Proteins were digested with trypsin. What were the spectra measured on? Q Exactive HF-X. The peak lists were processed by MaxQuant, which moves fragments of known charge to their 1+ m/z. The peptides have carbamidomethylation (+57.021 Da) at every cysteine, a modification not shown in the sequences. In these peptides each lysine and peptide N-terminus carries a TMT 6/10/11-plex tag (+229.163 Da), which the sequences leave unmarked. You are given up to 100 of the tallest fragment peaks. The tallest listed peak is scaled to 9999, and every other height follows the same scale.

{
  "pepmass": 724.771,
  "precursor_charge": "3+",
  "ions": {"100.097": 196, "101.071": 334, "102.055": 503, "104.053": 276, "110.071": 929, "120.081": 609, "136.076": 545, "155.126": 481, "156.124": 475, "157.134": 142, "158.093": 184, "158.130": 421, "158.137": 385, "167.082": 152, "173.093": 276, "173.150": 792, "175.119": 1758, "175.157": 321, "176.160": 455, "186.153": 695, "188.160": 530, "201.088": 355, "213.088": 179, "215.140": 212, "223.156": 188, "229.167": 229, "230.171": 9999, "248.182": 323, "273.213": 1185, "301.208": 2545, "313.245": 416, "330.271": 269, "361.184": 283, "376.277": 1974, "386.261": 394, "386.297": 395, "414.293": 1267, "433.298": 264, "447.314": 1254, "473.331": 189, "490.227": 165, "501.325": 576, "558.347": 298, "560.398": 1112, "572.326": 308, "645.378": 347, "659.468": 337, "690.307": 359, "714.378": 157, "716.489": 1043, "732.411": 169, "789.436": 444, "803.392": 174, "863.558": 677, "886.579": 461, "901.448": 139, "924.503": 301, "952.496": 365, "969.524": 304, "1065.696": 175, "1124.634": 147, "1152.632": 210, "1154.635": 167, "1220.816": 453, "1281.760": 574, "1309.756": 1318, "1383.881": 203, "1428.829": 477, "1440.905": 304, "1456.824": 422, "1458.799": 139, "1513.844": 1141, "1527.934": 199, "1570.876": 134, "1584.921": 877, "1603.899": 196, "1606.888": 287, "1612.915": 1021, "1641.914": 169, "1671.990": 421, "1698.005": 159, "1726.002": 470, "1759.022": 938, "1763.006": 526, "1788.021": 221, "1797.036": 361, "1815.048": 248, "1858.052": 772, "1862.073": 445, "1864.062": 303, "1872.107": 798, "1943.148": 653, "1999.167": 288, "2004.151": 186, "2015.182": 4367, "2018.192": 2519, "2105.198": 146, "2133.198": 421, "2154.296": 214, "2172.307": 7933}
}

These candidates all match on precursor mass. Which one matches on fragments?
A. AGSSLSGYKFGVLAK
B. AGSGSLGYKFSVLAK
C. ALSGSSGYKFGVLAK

Answer: C
Matched fragment ions of the b and y series: 23 for A, 11 for B and 27 for C.

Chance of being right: 0.99
Assigned peaks: 376.277 -> y1 | 447.314 -> y2 | 560.398 -> y3 | 659.468 -> y4 | 716.489 -> y5 | 863.558 -> y6 | 1220.816 -> y7 | 1383.881 -> y8 | 1440.905 -> y9 | 1527.934 -> y10 | 1671.990 -> y12 | 1759.022 -> y13 | 1872.107 -> y14 | 301.208 -> b1 | 414.293 -> b2 | 501.325 -> b3 | 558.347 -> b4 | 645.378 -> b5 | 732.411 -> b6 | 789.436 -> b7 | 952.496 -> b8 | 1309.756 -> b9 | 1456.824 -> b10 | 1513.844 -> b11 | 1612.915 -> b12 | 1726.002 -> b13 | 1797.036 -> b14 | 273.213 -> a1 | 386.297 -> a2 | 473.331 -> a3 | 924.503 -> a8 | 1281.760 -> a9 | 1428.829 -> a10 | 1584.921 -> a12 | 1698.005 -> a13 | 2172.307 -> p | 120.081 -> F immonium | 136.076 -> Y immonium | 230.171 -> tag ion